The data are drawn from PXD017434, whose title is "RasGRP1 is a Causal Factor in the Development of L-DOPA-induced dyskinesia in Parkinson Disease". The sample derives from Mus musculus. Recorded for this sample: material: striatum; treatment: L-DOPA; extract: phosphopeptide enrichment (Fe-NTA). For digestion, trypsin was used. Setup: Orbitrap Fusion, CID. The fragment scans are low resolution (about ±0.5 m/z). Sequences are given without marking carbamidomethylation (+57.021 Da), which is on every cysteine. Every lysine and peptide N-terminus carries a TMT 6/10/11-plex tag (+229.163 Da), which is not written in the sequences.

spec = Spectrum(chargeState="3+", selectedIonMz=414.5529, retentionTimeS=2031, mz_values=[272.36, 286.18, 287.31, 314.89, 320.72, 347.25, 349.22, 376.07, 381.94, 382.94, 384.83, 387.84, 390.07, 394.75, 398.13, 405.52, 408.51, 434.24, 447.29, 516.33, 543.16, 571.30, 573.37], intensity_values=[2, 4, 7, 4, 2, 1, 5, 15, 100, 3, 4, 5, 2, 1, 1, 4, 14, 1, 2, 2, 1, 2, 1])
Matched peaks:
286.18,b3²⁺
287.31,y4-H3PO4²⁺
314.89,b4²⁺
376.07,y1
381.94,prec-H3PO4³⁺
384.83,b6-H3PO4²⁺
408.51,prec-H2O³⁺
516.33,y3-H3PO4
571.30,b3
573.37,y4-H3PO4
Rank 1: FGHGS(ph)AK - 99%
Molecular formula: C47[13C]8H87N12[15N]2O16P | Theoretical neutral mass: 1240.6371 Da | Share of listed intensity explained: 83%